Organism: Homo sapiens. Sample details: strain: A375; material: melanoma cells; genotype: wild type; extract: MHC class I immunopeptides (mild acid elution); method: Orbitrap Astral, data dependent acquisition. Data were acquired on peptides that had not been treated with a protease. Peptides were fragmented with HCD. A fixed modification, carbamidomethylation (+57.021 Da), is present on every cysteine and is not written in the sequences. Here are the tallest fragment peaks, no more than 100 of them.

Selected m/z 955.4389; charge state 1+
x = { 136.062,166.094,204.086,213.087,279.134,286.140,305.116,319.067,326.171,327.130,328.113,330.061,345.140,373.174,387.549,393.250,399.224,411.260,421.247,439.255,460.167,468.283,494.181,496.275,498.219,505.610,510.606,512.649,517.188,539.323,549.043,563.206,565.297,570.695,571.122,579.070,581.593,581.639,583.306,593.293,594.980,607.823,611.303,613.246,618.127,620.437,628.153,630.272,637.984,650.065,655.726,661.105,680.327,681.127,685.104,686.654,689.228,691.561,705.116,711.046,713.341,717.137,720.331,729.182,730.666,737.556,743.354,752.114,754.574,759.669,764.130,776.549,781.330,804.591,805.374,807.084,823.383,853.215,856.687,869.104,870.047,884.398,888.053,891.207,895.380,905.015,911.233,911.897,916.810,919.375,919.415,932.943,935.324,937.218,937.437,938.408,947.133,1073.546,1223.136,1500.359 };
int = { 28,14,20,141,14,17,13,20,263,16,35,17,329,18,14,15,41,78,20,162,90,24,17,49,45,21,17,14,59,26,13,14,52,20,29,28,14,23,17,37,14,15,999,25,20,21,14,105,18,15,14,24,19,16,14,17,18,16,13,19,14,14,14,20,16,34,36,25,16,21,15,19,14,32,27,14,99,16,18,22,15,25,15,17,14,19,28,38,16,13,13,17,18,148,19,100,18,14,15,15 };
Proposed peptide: PDLLGDPDN
P(correct): 0.99
Lower-ranked matches: none close
PTMs: none
Formula: C40H62N10O17
Mass error: +2.3 ppm
Share of listed intensity explained: 63%
Cleavages seen: 6 of 8
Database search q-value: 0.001
Protein match: Cytochrome b (MT-CYB, P00156)
Location: 247-255
Organism: Homo sapiens
Stretches of unproven order: P1-D2, P7-D8
Peak labels: {"213.087": "b2+", "286.140": "LGD internal", "326.171": "b3+", "327.130": "y3-H2O+", "328.113": "DPD internal", "345.140": "y3+", "399.224": "DLLG internal", "411.260": "a4+", "421.247": "b4-H2O+", "439.255": "b4+", "460.167": "y4+", "468.283": "a5+", "496.275": "b5+", "517.188": "y5+", "583.306": "a6+", "593.293": "b6-H2O+", "611.303": "b6+", "613.246": "y6-NH3+", "630.272": "y6+", "743.354": "y7+", "805.374": "b8-H2O+", "823.383": "b8+", "938.408": "p-NH3+"}